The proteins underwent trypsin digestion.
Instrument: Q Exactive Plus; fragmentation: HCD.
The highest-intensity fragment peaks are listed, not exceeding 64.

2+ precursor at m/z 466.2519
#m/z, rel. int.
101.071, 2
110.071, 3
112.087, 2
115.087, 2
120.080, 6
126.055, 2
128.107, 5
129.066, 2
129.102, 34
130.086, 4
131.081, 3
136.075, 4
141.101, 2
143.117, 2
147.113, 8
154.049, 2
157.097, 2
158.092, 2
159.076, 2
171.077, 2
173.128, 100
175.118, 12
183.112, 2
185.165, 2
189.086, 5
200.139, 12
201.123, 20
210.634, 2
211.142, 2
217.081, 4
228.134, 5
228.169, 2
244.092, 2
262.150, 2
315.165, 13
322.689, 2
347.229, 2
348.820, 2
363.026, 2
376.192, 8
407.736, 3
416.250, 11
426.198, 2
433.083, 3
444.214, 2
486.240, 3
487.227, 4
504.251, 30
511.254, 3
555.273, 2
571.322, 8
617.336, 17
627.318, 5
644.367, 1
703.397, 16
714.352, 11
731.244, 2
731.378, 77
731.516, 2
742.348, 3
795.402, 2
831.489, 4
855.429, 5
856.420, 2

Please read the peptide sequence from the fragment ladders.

Precursor m/z 466.2519, charge 2+, neutral mass 930.489 Da.

y series, C-terminal residue first, counted from water plus a proton (19.018):
y1 175.118: +156.100 = R
y2 262.150: +87.032 = S
y3 376.192: +114.042 = N
y4 504.251: +128.059 = Q
y5 617.336: +113.085 = L/I
y6 731.378: +114.042 = N
Step from the final y ion to the whole peptide (MH+): 200.12 = tentatively L/I + S, or T + V, order unknown

Beginning at a proton (1.007), read the b ions from the N-terminus:
b2 201.123: +200.116 = tentatively L/I + S, or T + V, order unknown
b3 315.165: +114.042 = N

Partial sequence: (200.116 Da)NLQNSR. I and L are not distinguished.

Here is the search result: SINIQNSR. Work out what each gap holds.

The gap of 200.116 is SI, calculated 200.116.
Total: 930.488 Da calculated, 930.489 Da from the precursor.

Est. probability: 0.99
Peak assignments: 101.071 is immonium Q; 112.087 is immonium R-NH3; 158.092 is y1-NH3; 173.128 is a2; 175.118 is y1; 183.112 is b2-H2O; 200.139 is internal IN-CO; 201.123 is b2; 228.134 is internal IN; 262.150 is y2; 315.165 is b3; 376.192 is y3; 486.240 is y4-H2O; 487.227 is y4-NH3; 504.251 is y4; 617.336 is y5; 714.352 is y6-NH3; 731.378 is y6